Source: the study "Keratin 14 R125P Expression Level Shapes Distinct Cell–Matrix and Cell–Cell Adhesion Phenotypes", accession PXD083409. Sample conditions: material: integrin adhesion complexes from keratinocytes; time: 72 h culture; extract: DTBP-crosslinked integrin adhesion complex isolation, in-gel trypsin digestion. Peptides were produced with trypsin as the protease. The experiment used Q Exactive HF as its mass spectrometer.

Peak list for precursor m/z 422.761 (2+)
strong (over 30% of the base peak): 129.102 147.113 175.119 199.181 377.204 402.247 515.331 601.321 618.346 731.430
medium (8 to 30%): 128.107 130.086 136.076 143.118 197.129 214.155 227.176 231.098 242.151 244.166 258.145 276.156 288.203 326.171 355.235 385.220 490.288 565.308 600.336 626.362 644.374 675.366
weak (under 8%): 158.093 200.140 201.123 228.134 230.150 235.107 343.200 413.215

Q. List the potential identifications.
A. LLQLTEK (confidence 0.99)

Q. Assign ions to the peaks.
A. 147.113 = y1, 276.156 = y2, 377.204 = y3, 490.288 = y4, 618.346 = y5, 731.430 = y6, 227.176 = b2, 355.235 = b3, 129.102 = y1-H2O, 130.086 = y1-NH3, 258.145 = y2-H2O, 600.336 = y5-H2O, 601.321 = y5-NH3, 199.181 = a2, 214.155 = internal LQ-CO, 231.098 = internal TE, 242.151 = internal LQ, 343.200 = internal QLT

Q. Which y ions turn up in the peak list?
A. y1, y2, y3, y4, y5 and y6.

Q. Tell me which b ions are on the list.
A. b2 and b3.